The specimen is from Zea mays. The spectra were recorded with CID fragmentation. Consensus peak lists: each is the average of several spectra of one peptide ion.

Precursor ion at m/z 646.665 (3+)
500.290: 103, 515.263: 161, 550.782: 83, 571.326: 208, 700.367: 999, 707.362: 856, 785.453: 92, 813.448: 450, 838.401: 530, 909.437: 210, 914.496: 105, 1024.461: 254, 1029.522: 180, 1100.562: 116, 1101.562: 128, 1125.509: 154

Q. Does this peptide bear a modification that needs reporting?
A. None to report.

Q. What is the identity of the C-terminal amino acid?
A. Lysine [K].

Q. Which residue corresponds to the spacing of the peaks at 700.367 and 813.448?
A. Between the peaks lies a gap of 113.081, matching leucine or isoleucine (L/I), for which the residue mass is 113.084.

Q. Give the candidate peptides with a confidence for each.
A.
1. RPFVAEITDAMGNEIFK [confident]

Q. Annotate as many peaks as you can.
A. y6 at 707.36, y7 at 838.40, y8 at 909.44, y9 at 1024.46, y10 at 1125.51, b4 at 500.29, b5 at 571.33, b6 at 700.37, b7 at 813.45, b8 at 914.50, b9 at 1029.52, b9^2 at 515.26, b10 at 1100.56, b10^2 at 550.78, a7 at 785.45, b10 iso1 at 1101.56

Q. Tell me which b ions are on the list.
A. b4, b5, b6, b7, b8, b9 and b10.

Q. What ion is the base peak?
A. The peak at m/z 700.367 is the ion b6, which here means the first 6 residues (RPFVAE), charge 1+.